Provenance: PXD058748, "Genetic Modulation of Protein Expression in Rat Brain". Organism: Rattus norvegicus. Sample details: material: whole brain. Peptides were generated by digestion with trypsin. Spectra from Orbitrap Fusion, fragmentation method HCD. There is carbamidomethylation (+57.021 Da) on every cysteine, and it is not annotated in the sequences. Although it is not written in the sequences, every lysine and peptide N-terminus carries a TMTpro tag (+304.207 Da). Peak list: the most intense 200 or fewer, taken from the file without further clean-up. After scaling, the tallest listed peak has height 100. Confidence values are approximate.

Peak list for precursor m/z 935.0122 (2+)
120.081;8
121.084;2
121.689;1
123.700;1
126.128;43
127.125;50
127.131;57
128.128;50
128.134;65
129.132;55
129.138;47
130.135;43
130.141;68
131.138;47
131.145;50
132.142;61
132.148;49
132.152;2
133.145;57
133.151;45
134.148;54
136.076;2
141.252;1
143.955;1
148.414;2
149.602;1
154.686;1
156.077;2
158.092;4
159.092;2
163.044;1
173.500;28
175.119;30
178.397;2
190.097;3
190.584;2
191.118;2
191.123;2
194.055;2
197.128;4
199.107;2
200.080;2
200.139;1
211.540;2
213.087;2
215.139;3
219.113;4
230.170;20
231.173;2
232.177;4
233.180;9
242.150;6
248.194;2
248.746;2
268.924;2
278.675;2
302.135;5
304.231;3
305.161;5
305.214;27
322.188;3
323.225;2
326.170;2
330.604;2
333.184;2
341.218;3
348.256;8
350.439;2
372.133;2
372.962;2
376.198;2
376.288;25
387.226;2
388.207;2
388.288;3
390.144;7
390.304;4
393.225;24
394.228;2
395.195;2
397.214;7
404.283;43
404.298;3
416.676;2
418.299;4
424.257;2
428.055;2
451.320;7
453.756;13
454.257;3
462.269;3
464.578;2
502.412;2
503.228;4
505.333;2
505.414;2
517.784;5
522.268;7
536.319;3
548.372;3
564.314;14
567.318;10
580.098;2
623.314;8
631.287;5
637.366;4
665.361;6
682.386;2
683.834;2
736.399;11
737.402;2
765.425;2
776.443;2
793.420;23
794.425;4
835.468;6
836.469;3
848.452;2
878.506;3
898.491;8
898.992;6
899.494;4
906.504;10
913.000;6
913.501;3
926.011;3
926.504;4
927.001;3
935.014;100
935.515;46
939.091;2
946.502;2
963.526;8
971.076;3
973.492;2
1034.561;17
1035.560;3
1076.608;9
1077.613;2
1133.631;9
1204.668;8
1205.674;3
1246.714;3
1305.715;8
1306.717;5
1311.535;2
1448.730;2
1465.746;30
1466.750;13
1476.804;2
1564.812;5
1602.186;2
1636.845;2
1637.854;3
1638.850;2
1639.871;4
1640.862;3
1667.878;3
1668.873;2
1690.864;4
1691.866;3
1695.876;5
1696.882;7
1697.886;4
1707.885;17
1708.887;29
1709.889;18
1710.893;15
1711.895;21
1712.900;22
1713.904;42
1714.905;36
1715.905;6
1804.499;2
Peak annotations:
175.119 → y1 +R
322.188 → y2 +F
393.225 → y3 +A
522.268 → y4 +E
623.314 → y5 +T
736.399 → y6 +L
835.468 → y7 +V
963.526 → y8 +Q
1076.608 → y9 +L
1204.668 → y10 +Q
1305.715 → y11 +T
1465.746 → y12 +C
404.283 → b1 +V
564.314 → b2 +C
665.361 → b3 +T
793.420 → b4 +Q
906.504 → b5 +L
1034.561 → b6 +Q
1133.631 → b7 +V
1246.714 → b8 +L
1476.804 → b10 +TE
158.092 → y1-NH3
305.161 → y2-NH3
376.198 → y3-NH3
946.502 → y8-NH3
1448.730 → y12-NH3
376.288 → a1
536.319 → a2
637.366 → a3
765.425 → a4
878.506 → a5
926.011 → precursor-H2O++
926.504 → precursor-NH3++
935.014 → precursor++
191.118 → int(AF-CO)
197.128 → int(LT-H2O)
215.139 → int(LT)
219.113 → int(AF)
242.150 → int(QL)
302.135 → int(TEA)
341.218 → int(LQV)
372.133 → int(CTQ-H2O)
390.144 → int(CTQ)
503.228 → int(CTQL)
120.081 → imm(F)
305.214 → intact tag
126.128 → tag reporter
127.125 → tag reporter
127.131 → tag reporter
128.128 → tag reporter
128.134 → tag reporter
129.132 → tag reporter
129.138 → tag reporter
130.135 → tag reporter
130.141 → tag reporter
131.138 → tag reporter
131.145 → tag reporter
132.142 → tag reporter
132.148 → tag reporter
132.152 → tag reporter
133.145 → tag reporter
133.151 → tag reporter
134.148 → tag reporter
121.084 → imm(F) iso1
394.228 → y3 iso1
737.402 → y6 iso1
794.425 → b4 iso1
836.469 → y7 iso1
927.001 → precursor-NH3++ iso1
935.515 → precursor++ iso1
1035.560 → b6 iso1
1077.613 → y9 iso1
1205.674 → y10 iso1
1306.717 → y11 iso1
1466.750 → y12 iso1
Candidate: VCTQLQVLTEAFR
Certainty: confident
Modified residues: only the fixed ones; Precursor mass error: -2.8 ppm; Matched intensity: 74%; Cleavages seen: 12 of 12; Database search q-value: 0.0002; Precursor neutral mass: 1868.010 Da; Residues whose order the peaks leave open: none